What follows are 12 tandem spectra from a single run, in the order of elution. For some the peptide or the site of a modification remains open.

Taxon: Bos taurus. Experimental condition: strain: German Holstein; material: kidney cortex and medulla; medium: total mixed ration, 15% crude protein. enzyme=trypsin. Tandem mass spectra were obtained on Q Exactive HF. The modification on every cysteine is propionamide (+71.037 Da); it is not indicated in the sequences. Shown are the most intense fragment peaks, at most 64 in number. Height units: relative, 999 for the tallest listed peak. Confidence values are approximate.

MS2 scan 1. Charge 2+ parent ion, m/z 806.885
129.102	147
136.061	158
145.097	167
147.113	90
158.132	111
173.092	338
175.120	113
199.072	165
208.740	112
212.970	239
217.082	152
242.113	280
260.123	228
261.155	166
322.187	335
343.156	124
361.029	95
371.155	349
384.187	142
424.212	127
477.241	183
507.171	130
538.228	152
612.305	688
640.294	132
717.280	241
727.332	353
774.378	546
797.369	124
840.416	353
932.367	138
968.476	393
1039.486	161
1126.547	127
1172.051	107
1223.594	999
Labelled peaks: 175.120 = y1 +R; 477.241 = y5; 640.294 = y6 +Y; 727.332 = y7 +S; 840.416 = y8 +L; 968.476 = y9 +Q; 1126.547 = y11 +SA; 1223.594 = y12 +P; 612.305 = y12²⁺; 173.092 = b2 +TA; 260.123 = b3 +S; 242.113 = b3-H2O; 371.155 = b4-H2O; 145.097 = a2; 797.369 = prec-H2O²⁺; 199.072 = int(SE-H2O); 217.082 = int(SE); 384.187 = int(PSAQ)
Proposed peptides:
#1 TASEPSAQLSYASSGR at M+1, 99%

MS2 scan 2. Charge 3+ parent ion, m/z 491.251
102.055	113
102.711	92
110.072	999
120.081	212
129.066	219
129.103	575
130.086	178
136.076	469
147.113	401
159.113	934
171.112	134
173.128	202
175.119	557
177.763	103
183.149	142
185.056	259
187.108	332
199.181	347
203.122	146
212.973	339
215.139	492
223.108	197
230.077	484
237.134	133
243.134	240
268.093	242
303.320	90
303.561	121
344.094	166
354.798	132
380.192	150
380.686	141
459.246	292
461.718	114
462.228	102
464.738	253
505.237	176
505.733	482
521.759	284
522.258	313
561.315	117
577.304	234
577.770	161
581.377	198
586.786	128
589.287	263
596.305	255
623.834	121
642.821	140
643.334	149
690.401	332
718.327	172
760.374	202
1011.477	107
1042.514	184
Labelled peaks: 175.119 = y1 +R; 589.287 = y4 +HNY; 718.327 = y5 +E; 464.738 = y7²⁺ +PL; 1042.514 = y9 +GG; 521.759 = y9²⁺; 642.821 = y11²⁺ +IE; 187.108 = b2 +SV; 577.770 = y10-NH3²⁺; 159.113 = a2; 380.192 = int(LEH); 102.055 = imm(E); 110.072 = imm(H); 136.076 = imm(Y); 522.258 = y9²⁺ 13C
Proposed peptides:
#1 SVIEGGPLEHNYR at M+1, 99%

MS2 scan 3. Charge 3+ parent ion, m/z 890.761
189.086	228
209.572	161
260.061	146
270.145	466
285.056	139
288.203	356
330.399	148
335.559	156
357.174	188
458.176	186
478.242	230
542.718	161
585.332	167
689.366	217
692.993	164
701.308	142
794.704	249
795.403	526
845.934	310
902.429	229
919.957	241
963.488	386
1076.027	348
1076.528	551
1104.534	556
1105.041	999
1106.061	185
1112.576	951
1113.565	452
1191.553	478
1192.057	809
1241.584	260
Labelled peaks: 288.203 = y2 +LR; 585.332 = y5 +APE; 902.429 = y8 +MGE; 1112.576 = y10 +PL; 689.366 = y12²⁺ +HK; 795.403 = y14²⁺ +PD; 845.934 = y15²⁺ +T; 1076.027 = y19²⁺; 1104.534 = y20²⁺ +G; 794.704 = y21³⁺ +C; 189.086 = b2 +ST; 1191.553 = b22²⁺; 270.145 = b3-H2O; 478.242 = int(PDHK); 1076.528 = y19²⁺ 13C; 1105.041 = y20²⁺ 13C; 1192.057 = b22²⁺ 13C
Proposed peptides:
#1 STVCGPESFTPDHKPLMGEAPELR at M+1, 90%

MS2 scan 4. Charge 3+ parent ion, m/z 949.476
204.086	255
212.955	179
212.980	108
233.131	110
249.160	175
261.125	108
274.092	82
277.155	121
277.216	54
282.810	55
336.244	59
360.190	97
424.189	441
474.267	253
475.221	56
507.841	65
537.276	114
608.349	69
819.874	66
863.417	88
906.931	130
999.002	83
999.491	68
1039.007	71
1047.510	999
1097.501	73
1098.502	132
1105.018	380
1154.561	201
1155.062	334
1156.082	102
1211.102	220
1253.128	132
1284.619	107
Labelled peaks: 474.267 = y4; 863.417 = y16²⁺; 906.931 = y17²⁺ +S; 999.002 = y19²⁺ +AI; 1047.510 = y20²⁺ +P; 1105.018 = y21²⁺ +D; 1154.561 = y22²⁺ +V; 1211.102 = y23²⁺ +I; 1284.619 = y24²⁺ +M[Oxidation]; 277.155 = b2 +YI; 424.189 = b3 +M[Oxidation]; 537.276 = b4 +I; 1039.007 = y20-NH3²⁺; 360.190 = b3-CH4SO; 249.160 = a2; 233.131 = int(IM[Oxidation]-CO); 261.125 = int(IM[Oxidation]); 475.221 = int(M[Oxidation]IVD); 1155.062 = y22²⁺ 13C
Proposed peptides:
#1 YIM[Oxidation]IVDPAISSSGPAGTYRPYDEGLR at M+2, 90%

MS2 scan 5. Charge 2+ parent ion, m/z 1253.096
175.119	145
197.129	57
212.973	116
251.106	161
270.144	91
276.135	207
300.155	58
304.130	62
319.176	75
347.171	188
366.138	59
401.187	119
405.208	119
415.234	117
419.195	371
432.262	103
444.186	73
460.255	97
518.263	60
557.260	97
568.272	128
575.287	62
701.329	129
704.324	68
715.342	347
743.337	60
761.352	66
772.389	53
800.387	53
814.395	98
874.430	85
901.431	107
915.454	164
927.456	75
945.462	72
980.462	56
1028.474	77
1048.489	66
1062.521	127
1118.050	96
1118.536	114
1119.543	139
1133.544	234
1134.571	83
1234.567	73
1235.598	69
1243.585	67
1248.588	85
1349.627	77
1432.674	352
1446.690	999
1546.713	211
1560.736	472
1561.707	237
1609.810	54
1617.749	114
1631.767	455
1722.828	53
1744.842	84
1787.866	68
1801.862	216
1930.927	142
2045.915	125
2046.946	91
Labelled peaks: 175.119 = y1 +R; 405.208 = y3 +SE[Methyl]; 568.272 = y4 +Y; 715.342 = y5 +F; 814.395 = y6 +V; 915.454 = y7 +T; 1062.521 = y8 +F; 1133.544 = y9 +A; 1248.588 = y10 +D; 1349.627 = y11 +T; 1446.690 = y12 +P; 1560.736 = y13 +N; 1631.767 = y14 +A; 1744.842 = y15 +L; 1801.862 = y16 +G; 901.431 = y16²⁺; 1930.927 = y17 +E; 2045.915 = y18 +D; 276.135 = b3 +AGF; 347.171 = b4 +A; 460.255 = b5 +L; 575.287 = b6 +D; 704.324 = b7 +E; 761.352 = b8 +G; 874.430 = b9 +L; 945.462 = b10 +A; 743.337 = b8-H2O; 927.456 = b10-H2O; 319.176 = a4; 432.262 = a5; 300.155 = int(ALD)
Proposed peptides:
#1 AGFALDEGLANPTDAFTVFYSE[Methyl]R, 90%

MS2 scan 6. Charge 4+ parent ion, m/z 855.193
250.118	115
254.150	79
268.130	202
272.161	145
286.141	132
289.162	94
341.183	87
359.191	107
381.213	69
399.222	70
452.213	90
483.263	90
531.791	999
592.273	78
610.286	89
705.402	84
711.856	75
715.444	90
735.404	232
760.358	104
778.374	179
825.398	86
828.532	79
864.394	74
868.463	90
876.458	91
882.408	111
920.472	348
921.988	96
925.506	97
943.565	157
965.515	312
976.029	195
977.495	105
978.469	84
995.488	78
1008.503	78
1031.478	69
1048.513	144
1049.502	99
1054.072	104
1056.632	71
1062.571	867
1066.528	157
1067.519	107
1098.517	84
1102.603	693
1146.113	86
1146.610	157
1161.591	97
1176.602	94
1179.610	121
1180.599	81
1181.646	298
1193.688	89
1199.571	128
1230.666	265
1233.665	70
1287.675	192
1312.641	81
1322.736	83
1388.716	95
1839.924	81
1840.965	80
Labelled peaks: 289.162 = y3 +GGR; 705.402 = y7; 868.463 = y8 +Y; 965.515 = y9 +P; 483.263 = y9²⁺; 1062.571 = y10 +P; 531.791 = y10²⁺; 1230.666 = y12 +PA; 1287.675 = y13 +G; 1388.716 = y14 +T; 1839.924 = y19; 920.472 = y19²⁺; 882.408 = b8; 995.488 = b9 +L; 1066.528 = b10 +A; 1179.610 = b11 +L; 864.394 = b8-H2O; 978.469 = b9-NH3; 1048.513 = b10-H2O; 1049.502 = b10-NH3; 1161.591 = b11-H2O; 268.130 = int(PST-H2O); 286.141 = int(PST); 399.222 = int(LPST); 452.213 = int(PAGPE)
Proposed peptides:
#1 TLNYDAFGLALPSTLPAGPETGPAPPYGLFVGGR at M+1, 90%

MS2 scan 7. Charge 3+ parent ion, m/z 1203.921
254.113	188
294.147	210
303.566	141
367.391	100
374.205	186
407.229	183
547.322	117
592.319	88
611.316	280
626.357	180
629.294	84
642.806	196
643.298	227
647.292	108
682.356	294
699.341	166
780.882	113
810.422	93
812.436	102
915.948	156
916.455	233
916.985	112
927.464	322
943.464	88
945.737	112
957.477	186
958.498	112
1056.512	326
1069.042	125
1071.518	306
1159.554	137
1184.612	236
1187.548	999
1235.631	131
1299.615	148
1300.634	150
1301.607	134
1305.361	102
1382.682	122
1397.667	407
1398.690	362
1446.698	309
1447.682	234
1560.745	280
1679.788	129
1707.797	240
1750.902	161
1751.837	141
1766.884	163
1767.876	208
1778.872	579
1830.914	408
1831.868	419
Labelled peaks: 294.147 = y2 +M[Oxidation]K; 407.229 = y3 +L; 611.316 = y5 +GF; 682.356 = y6 +A; 810.422 = y7 +Q; 957.477 = y8 +F; 1071.518 = y9 +N; 1184.612 = y10 +L; 1299.615 = y11 +D; 1446.698 = y12 +F; 1830.914 = y16; 915.948 = y16²⁺; 626.357 = b5; 812.436 = b6 +W; 927.464 = b7 +D; 1056.512 = b8 +E; 1187.548 = b9 +M; 642.806 = b10²⁺ +P; 1397.667 = b11 +L; 699.341 = b11²⁺; 1560.745 = b12 +Y; 780.882 = b12²⁺; 1707.797 = b13 +F; 1778.872 = b14 +A; 547.322 = y5-CH4SO; 1235.631 = y11-CH4SO; 1159.554 = a9; 374.205 = int(PLY); 916.455 = y16²⁺ 13C
Proposed peptides:
#1 RLENIWDEMPLYFAPSSLFDLNFQAGFLM[Oxidation]K at M+1, 99%

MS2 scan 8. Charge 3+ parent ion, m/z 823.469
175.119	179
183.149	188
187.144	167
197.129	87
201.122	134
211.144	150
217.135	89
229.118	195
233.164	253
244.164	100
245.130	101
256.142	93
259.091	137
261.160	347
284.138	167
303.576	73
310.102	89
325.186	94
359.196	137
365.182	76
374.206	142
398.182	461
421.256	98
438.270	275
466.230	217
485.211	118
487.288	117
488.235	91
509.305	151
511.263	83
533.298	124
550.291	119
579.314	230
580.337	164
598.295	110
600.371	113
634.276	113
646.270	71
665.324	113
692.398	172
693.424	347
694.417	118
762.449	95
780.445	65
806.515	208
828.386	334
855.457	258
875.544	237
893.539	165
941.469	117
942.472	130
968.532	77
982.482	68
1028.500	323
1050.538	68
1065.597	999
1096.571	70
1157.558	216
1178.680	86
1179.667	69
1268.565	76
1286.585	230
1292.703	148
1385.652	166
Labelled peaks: 365.182 = y2 +W[Dioxidation]K; 466.230 = y3 +T; 579.314 = y4 +L; 692.398 = y5 +L; 855.457 = y6 +Y; 968.532 = y7 +L; 1065.597 = y8 +P; 533.298 = y8²⁺; 1178.680 = y9 +L; 1292.703 = y10 +N; 325.186 = b4; 438.270 = b5 +I; 509.305 = b6 +A; 580.337 = b7 +A; 693.424 = b8 +L; 806.515 = b9 +I; 893.539 = b10 +S; 875.544 = b10-H2O; 374.206 = int(PLY); 398.182 = int(PWN); 485.211 = int(SPWN); 487.288 = int(LPLY); 511.263 = int(PWNL); 600.371 = int(PLYLL)
Proposed peptides:
#1 APVGIAALISPWNLPLYLLTW[Dioxidation]K, 90%

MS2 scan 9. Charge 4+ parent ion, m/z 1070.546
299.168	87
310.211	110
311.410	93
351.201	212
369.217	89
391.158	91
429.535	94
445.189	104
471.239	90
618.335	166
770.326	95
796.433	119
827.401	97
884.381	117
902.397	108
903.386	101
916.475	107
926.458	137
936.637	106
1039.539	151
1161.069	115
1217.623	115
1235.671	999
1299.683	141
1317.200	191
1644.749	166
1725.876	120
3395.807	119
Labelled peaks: 827.401 = y7; 926.458 = y8 +V; 1039.539 = y9 +L; 1235.671 = y11 +PV; 618.335 = y11²⁺; 1317.200 = y23²⁺; 902.397 = b7; 1644.749 = b14; 884.381 = b7-H2O; 310.211 = int(PVL); 369.217 = int(PGLT)
Proposed peptides:
#1 LDYSEFFTEDVGQLPGLTIWQIENFVPVLVEEDLHGK at M+2, 60%

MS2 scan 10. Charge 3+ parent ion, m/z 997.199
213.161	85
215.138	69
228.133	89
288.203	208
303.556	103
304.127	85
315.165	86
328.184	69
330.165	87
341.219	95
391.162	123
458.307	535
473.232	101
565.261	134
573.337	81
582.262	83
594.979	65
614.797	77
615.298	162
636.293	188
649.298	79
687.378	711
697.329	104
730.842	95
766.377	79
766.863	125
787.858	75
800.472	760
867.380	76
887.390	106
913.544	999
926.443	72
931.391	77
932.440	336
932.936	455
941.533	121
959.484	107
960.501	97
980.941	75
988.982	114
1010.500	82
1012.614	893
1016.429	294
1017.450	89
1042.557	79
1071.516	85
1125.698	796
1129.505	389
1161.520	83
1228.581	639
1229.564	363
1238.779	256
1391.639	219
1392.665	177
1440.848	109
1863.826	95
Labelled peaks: 288.203 = y2 +LR; 458.307 = y4 +GI; 573.337 = y5 +D; 687.378 = y6 +N; 913.544 = y8 +LL; 1012.614 = y9 +V; 1125.698 = y10 +L; 1238.779 = y11 +L; 887.390 = b8; 1016.429 = b9 +E; 1129.505 = b10 +L; 565.261 = b10²⁺; 1228.581 = b11 +V; 614.797 = b11²⁺; 1391.639 = b12 +Y; 932.440 = b17²⁺; 988.982 = b18²⁺ +L; 730.842 = b13-H2O²⁺; 867.380 = b16-NH3²⁺; 213.161 = int(LV); 228.133 = int(NL); 315.165 = int(SNL); 330.165 = int(ELS); 341.219 = int(NLL); 615.298 = b11²⁺ 13C; 932.936 = b17²⁺ 13C
Proposed peptides:
#1 FADSHELSELVYSASNLLVLLNDGILR at M+1, 98%

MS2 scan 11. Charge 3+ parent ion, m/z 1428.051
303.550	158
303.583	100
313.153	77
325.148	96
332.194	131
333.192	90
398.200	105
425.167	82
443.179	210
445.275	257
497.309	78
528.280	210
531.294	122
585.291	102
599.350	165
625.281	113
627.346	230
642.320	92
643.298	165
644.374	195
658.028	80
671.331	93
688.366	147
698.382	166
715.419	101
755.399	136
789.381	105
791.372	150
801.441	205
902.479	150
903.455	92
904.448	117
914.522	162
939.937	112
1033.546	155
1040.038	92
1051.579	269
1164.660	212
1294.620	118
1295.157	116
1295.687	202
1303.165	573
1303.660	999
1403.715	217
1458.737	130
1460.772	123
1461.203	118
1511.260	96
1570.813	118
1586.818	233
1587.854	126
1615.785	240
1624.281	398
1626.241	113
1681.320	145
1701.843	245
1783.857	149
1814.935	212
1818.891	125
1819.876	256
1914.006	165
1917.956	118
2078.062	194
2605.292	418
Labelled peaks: 332.194 = y3 +ANK; 445.275 = y4 +L; 688.366 = y6 +QD; 801.441 = y7 +L; 914.522 = y8 +L; 1051.579 = y9 +H; 1164.660 = y10 +L; 1586.818 = y13 +QYM; 1701.843 = y14 +D; 1814.935 = y15 +I; 1914.006 = y16 +V; 2605.292 = y22; 1303.165 = y22²⁺; 1511.260 = y26²⁺; 1624.281 = y28²⁺ +PE; 1681.320 = y29²⁺ +N; 1818.891 = y32²⁺ +AGF; 644.374 = b6; 715.419 = b7 +A; 1033.546 = b10 +GFN; 671.331 = y6-NH3; 1615.785 = y28-NH3²⁺; 528.280 = b5-NH3; 627.346 = b6-NH3; 698.382 = b7-NH3; 755.399 = b8-NH3; 902.479 = b9-NH3; 398.200 = int(PVNS); 1303.660 = y22²⁺ 13C
Proposed peptides:
#1 FLLGNVAGFNPETDSIPVNSMYVIDQYMLHLLQDLANK at M+2, 90%

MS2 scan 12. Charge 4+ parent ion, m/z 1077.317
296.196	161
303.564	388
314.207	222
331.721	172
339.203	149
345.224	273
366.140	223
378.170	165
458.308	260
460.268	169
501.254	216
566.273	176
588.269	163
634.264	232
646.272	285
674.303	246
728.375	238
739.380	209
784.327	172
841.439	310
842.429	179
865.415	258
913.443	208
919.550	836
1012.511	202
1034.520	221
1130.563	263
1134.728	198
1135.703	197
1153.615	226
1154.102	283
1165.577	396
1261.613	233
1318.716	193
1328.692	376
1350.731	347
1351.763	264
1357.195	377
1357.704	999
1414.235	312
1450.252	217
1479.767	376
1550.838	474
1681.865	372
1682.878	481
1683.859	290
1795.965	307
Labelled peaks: 345.224 = y3 +GIR; 458.308 = y4 +L; 919.550 = y8; 1550.838 = y14; 1681.865 = y15 +M; 841.439 = y15²⁺; 1328.692 = y23²⁺; 1357.195 = y24²⁺ +G; 314.207 = b3 +LIS; 1034.520 = b10; 1165.577 = b11 +M; 296.196 = b3-H2O; 1261.613 = b12-NH3; 1357.704 = y24²⁺ 13C; 1682.878 = y15 13C
Proposed peptides:
#1 LISMAYGQIGMIQALGGFFTYFVIMAENGFLPNHLLGIR at M+3, 90%